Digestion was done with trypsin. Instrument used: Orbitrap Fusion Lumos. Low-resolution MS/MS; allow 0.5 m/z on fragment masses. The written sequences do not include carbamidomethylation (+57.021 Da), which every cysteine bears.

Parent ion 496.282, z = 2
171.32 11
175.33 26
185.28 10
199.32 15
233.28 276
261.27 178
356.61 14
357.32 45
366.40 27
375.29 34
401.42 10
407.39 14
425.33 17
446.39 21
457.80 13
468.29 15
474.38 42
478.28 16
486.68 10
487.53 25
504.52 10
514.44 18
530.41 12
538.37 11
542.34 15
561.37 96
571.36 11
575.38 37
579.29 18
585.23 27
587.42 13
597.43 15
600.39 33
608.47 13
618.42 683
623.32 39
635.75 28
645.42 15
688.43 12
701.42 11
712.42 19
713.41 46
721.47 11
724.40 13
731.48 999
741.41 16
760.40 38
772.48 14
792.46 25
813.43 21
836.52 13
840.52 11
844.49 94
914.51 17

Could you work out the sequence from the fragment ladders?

With m/z 496.282 and charge 2+, the precursor has a neutral mass of 990.549 Da.

The y series goes from the C-terminus, and its starting value is water plus a proton (19.018):
y1 175.33: +156.31 = R
y3 375.29: +199.96 = a gap that could be A + E, or L/I + S, or T + V
y4 474.38: +99.09 = V
y5 561.37: +86.99 = S
y6 618.42: +57.05 = G
y7 731.48: +113.06 = L/I
y8 844.49: +113.01 = L/I
Final y -> MH+: 147.07 = F

So far the sequence reads FLLGSV[199.96 Da]R, with masses in place of the unread parts. L stands for leucine or isoleucine, which have the same mass.

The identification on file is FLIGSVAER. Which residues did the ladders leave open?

AE weighs 200.080, for the gap of 199.96.
The peptide's calculated mass is 990.550 Da.

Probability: 0.99
Fragment ions: y1 at 175.33, y3 at 375.29, y4 at 474.38, y5 at 561.37, y6 at 618.42, y7 at 731.48, y7^2+ at 366.40, y8 at 844.49, b2 at 261.27, y6-18 at 600.39, y7-18 at 713.41, a2 at 233.28, p-18^2+ at 487.53